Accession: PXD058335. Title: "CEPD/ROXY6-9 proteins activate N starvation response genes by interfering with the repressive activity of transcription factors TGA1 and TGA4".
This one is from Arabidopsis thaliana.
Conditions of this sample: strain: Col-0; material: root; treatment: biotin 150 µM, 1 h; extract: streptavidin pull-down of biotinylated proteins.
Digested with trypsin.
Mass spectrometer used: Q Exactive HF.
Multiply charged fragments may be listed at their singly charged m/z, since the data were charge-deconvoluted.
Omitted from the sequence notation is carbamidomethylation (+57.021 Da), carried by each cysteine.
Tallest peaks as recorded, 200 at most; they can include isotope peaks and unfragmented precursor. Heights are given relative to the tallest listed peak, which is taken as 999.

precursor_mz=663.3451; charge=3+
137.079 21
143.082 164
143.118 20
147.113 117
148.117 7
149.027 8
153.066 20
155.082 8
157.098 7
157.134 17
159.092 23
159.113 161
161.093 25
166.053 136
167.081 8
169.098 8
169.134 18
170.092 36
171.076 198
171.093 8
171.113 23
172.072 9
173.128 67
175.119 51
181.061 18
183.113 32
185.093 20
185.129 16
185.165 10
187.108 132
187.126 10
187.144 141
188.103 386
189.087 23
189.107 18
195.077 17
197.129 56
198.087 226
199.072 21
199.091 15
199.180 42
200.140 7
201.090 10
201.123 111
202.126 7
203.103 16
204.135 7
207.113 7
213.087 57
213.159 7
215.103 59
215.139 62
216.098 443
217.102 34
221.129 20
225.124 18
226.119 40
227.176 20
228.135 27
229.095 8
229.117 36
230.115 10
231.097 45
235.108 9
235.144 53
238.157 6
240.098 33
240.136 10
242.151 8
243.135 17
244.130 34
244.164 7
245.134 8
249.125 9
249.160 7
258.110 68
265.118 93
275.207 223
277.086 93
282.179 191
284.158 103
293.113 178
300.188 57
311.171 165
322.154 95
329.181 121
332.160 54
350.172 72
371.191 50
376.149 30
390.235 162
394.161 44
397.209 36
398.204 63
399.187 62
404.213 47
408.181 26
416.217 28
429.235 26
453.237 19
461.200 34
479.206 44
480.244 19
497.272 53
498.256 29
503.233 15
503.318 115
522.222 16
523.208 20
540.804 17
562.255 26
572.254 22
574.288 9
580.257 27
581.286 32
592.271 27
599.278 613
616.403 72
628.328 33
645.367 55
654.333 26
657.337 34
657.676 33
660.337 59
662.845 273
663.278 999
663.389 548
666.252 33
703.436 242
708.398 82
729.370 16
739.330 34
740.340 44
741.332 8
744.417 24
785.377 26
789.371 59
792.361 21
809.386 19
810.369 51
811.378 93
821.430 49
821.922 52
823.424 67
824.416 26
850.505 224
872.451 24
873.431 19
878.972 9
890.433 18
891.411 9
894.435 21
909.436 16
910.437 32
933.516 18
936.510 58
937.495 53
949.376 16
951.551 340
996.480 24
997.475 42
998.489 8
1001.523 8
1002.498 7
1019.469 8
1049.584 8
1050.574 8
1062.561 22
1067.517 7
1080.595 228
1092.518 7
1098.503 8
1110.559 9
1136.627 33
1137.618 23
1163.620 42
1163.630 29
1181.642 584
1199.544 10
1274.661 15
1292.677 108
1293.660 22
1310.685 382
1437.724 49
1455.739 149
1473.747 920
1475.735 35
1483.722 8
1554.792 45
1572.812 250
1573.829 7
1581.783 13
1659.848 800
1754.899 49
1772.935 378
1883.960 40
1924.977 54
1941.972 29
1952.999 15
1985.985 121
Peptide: NTISVYETETFSLIDKK, probability 99%
Precursor error: -0.8 ppm
Cleavages seen: 16 of 16
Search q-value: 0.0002
Measured neutral mass: 1987.013 Da
Stretches of unproven order: none
Peak assignments:
| m/z | ion |
|---|---|
| 147.113 | y1 +K |
| 275.207 | y2 +K |
| 390.235 | y3 +D |
| 503.318 | y4 +I |
| 616.403 | y5 +L |
| 703.436 | y6 +S |
| 850.505 | y7 +F |
| 951.551 | y8 +T |
| 1080.595 | y9 +E |
| 540.804 | y9 2+ |
| 1181.642 | y10 +T |
| 1310.685 | y11 +E |
| 1473.747 | y12 +Y |
| 1572.812 | y13 +V |
| 1659.848 | y14 +S |
| 1772.935 | y15 +I |
| 937.495 | y16 2+ +T |
| 216.098 | b2 +NT |
| 329.181 | b3 +I |
| 416.217 | b4 +S |
| 187.108 | y3-NH3 2+ |
| 300.188 | y5-NH3 2+ |
| 1163.630 | y10-H2O |
| 1292.677 | y11-H2O |
| 1293.660 | y11-NH3 |
| 1455.739 | y12-H2O |
| 1554.792 | y13-H2O |
| 821.430 | y14-H2O 2+ |
| 198.087 | b2-H2O |
| 199.072 | b2-NH3 |
| 311.171 | b3-H2O |
| 398.204 | b4-H2O |
| 399.187 | b4-NH3 |
| 497.272 | b5-H2O |
| 498.256 | b5-NH3 |
| 660.337 | b6-H2O |
| 789.371 | b7-H2O |
| 890.433 | b8-H2O |
| 891.411 | b8-NH3 |
| 1019.469 | b9-H2O |
| 188.103 | a2 |
| 657.337 | precursor-H2O 3+ |
| 173.128 | internal IS-CO |
| 183.113 | internal IS-H2O |
| 187.144 | internal TI-CO |
| 197.129 | internal TI-H2O |
| 199.180 | internal LI-CO |
| 201.123 | internal IS |
| 203.103 | internal ET-CO |
| 207.113 | internal FS-CO |
| 213.087 | internal ET-H2O |
| 215.139 | internal TI |
| 221.129 | internal TF-CO |
| 227.176 | internal LI |
| 229.117 | internal ID |
| 231.097 | internal ET |
| 235.108 | internal FS |
| 244.130 | internal DK |
| 249.125 | internal TF |
| 265.118 | internal YE-CO |
| 293.113 | internal YE |
| 332.160 | internal SVY-H2O |
| 350.172 | internal SVY |
| 376.149 | internal YET-H2O |
| 394.161 | internal YET |
| 429.235 | internal SLID |
| 148.117 | y1 13C |
| 189.107 | a2 13C |
| 199.091 | b2-H2O 13C |
| 202.126 | internal IS 13C |
| 217.102 | b2 13C |
| 245.134 | internal DK 13C |
| 657.676 | precursor-H2O 3+ 13C |